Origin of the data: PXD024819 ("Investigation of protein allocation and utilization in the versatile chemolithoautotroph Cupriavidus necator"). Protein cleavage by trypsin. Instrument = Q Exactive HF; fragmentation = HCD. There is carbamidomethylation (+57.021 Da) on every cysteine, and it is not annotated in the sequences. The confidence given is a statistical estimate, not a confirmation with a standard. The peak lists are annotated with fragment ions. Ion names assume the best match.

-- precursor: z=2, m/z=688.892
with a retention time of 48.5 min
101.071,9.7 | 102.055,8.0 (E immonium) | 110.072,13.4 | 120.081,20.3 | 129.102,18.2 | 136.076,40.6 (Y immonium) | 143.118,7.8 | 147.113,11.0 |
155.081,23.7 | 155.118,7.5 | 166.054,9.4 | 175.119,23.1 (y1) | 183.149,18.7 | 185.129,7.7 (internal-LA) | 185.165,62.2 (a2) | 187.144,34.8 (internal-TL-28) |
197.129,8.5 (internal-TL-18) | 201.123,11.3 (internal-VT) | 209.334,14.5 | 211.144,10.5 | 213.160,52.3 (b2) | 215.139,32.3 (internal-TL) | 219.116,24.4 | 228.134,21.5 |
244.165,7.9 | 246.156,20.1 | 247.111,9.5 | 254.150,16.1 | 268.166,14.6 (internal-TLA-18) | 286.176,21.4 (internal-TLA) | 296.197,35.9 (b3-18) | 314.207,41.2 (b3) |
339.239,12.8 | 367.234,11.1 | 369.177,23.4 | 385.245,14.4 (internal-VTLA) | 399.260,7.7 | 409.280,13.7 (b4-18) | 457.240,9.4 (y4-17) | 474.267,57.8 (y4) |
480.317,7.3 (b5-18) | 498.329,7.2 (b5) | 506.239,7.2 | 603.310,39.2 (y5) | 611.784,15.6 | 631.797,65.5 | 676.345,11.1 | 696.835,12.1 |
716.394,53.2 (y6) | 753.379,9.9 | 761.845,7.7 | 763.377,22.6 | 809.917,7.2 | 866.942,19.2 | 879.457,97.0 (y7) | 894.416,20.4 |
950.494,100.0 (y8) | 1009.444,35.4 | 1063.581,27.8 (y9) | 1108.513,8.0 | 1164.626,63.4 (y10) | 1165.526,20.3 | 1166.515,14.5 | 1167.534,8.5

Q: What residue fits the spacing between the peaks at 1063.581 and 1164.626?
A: They sit 101.045 apart, and that matches threonine (T) (residue mass 101.048).

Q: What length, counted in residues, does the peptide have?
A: It contains 12 residues.

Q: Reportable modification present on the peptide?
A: No.

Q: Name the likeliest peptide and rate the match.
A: IVTLAYLEPTTR
Conf.: 0.99

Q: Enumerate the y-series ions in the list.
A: y1, y4, y5, y6, y7, y8, y9 and y10.